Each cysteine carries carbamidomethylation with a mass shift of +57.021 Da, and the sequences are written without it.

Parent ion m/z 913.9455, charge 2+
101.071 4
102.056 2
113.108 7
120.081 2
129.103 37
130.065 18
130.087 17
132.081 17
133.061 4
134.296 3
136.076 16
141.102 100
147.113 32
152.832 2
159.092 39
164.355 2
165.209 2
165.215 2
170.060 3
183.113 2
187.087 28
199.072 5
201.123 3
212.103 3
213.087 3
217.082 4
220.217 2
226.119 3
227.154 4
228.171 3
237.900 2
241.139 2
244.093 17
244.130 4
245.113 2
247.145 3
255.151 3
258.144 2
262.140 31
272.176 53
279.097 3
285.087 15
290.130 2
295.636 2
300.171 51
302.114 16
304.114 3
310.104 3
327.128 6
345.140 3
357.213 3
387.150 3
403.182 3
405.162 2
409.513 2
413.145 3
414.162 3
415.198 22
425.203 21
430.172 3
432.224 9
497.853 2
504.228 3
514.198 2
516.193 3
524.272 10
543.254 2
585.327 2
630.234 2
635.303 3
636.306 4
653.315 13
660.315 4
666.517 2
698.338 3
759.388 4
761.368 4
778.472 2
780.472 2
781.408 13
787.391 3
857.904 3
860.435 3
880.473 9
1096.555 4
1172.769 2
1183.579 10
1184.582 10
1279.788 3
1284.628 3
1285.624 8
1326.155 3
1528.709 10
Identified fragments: 147.113 = y1 +K | 262.140 = y2 +D | 425.203 = y3 +Y | 524.272 = y4 +V | 653.315 = y5 +E | 781.408 = y6 +K | 880.473 = y7 +V | 1096.555 = y9 +SE | 1183.579 = y10 +S | 1284.628 = y11 +T | 300.171 = b2 +LW | 415.198 = b3 +D | 543.254 = b4 +Q | 129.103 = y1-H2O | 130.087 = y1-NH3 | 244.130 = y2-H2O | 245.113 = y2-NH3 | 635.303 = y5-H2O | 432.224 = y7-NH3²⁺ | 698.338 = y12-NH3²⁺ | 272.176 = a2 | 199.072 = SE-H2O internal | 217.082 = SE internal | 228.171 = VK internal | 244.093 = DQ internal | 258.144 = KE internal | 279.097 = YD internal | 302.114 = WD internal | 304.114 = SSE internal | 327.128 = DQT-H2O internal | 345.140 = DQT internal | 357.213 = EVK internal | 403.182 = SSEV internal | 405.162 = TSSE internal | 430.172 = WDQ internal | 101.071 = imm. Q | 102.056 = imm. E | 136.076 = imm. Y | 159.092 = imm. W | 1184.582 = y10+i
Rank 1: LWDQTSSEVKEVYDK
ID confidence: confident, 99%
Formula: C81H123N19O29 | Monoisotopic mass: 1825.8734 Da | Error: +1.7 ppm | Intensity explained: 60% | Species: Mus musculus | Residues the ladder does not order: L1-W2, S7-E8

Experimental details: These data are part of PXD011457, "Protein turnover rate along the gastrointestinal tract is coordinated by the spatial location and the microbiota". organism=Mus musculus. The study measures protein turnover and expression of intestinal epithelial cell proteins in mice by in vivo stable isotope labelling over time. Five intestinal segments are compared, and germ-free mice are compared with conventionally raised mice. Recorded for this sample: fraction: SAX fraction pH 3. Proteins were subjected to digestion with trypsin. Fragmentation was carried out by HCD.